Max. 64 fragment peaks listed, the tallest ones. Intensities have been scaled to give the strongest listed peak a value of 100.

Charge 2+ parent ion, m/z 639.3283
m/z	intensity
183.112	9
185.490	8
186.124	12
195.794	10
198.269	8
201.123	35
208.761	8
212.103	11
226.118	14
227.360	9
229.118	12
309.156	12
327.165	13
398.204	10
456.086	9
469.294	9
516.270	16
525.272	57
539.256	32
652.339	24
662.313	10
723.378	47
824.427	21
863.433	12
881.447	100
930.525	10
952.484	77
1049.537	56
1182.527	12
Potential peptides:
#1 EVPAGTAISYNR	99%
Modified residues: none
Molecular formula: C55H88N16O19
Protein match: Alanine racemase (alr, Q8KB67)
Protein's organism: Chlorobaculum tepidum
Interpreted peaks: 881.447 y8+ | 952.484 y9+ | 525.272 y10++ | 1049.537 y10+ | 723.378 y6+ | 201.123 a2+ | 539.256 y4+ | 652.339 y5+ | 824.427 y7+ | 516.270 y10-H2O++ | 226.118 int(PAG) | 327.165 int(PAGT) | 229.118 b2+ | 863.433 y8-H2O+ | 398.204 int(PAGTA)

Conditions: The origin of the sample is Chlorobaculum tepidum TLS. Sample conditions: material: extracellular sulfur globules; time: 20 hours post incubation. Protease: trypsin. Fragmentation was carried out by HCD.